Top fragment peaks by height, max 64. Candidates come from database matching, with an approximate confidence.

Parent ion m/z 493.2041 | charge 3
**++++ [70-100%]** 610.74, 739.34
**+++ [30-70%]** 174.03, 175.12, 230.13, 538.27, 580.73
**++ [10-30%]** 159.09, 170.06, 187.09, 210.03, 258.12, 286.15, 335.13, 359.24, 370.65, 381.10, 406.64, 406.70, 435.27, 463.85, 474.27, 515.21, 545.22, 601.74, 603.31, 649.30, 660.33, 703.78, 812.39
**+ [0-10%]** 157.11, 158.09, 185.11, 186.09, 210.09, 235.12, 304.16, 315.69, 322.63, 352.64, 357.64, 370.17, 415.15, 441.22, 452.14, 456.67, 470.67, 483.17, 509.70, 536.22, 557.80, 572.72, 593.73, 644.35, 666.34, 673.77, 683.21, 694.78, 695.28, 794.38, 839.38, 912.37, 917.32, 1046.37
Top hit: AWMAAQDQPHER with a calcium ion in place of two protons (+37.947 Da); the site is not settled
Posterior probability: 90%
Source protein: Photosystem II D2 protein (psbD, P06007)
What each peak is: y1 (175.12) | y2 (304.16) | y3 (441.22) | y4 (538.27) | y5 (666.34) | y8++ (509.70) | y9++ (545.22) | y10++ (610.74) | y11++ (703.78) | b2 (258.12) | y1-H2O (157.11) | y1-NH3 (158.09) | y2-H2O (286.15) | y5-NH3 (649.30) | y9-H2O++ (536.22) | y10-H2O++ (601.74) | y11-H2O++ (694.78) | y11-NH3++ (695.28) | a2 (230.13) | imm. W (159.09)

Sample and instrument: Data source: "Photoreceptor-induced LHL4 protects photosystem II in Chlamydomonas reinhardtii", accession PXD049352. Taxon: Chlamydomonas reinhardtii. Cleavage enzyme: trypsin. The instrument in this experiment was Orbitrap Exploris 480.